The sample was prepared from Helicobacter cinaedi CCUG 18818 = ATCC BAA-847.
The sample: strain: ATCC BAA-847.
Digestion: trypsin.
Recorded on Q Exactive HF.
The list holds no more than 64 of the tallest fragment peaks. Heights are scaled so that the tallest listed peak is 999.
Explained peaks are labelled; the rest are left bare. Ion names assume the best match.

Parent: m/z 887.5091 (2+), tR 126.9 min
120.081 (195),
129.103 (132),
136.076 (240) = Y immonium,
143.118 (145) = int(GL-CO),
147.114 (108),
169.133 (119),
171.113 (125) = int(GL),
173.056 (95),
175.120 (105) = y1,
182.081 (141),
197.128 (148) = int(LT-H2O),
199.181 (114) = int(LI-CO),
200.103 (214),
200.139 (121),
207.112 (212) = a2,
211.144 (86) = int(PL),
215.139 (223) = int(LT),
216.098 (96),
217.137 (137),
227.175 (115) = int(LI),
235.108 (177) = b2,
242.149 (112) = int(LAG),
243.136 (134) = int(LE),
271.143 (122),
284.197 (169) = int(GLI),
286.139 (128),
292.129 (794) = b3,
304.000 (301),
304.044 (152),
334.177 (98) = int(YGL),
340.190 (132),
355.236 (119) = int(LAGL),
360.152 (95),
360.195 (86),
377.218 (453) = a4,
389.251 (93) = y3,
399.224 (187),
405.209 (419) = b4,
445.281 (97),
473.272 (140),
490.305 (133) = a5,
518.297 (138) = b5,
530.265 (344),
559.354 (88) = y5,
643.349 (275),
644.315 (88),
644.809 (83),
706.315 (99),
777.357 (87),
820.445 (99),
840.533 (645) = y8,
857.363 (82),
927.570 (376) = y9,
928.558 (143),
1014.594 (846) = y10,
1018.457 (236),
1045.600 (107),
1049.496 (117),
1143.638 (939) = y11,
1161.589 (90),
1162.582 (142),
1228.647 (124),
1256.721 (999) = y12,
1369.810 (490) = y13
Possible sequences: {"AYGLILESSPLAGLLTR": "99%"}
Modifications: none | Precursor error: +0.0 ppm | Matched intensity: 64% | Cleavages seen: 11 of 16 | Precursor neutral mass: 1773.004 Da | Stretches of unproven order: A1-Y2, P10-A12, G13-L14, L15-T16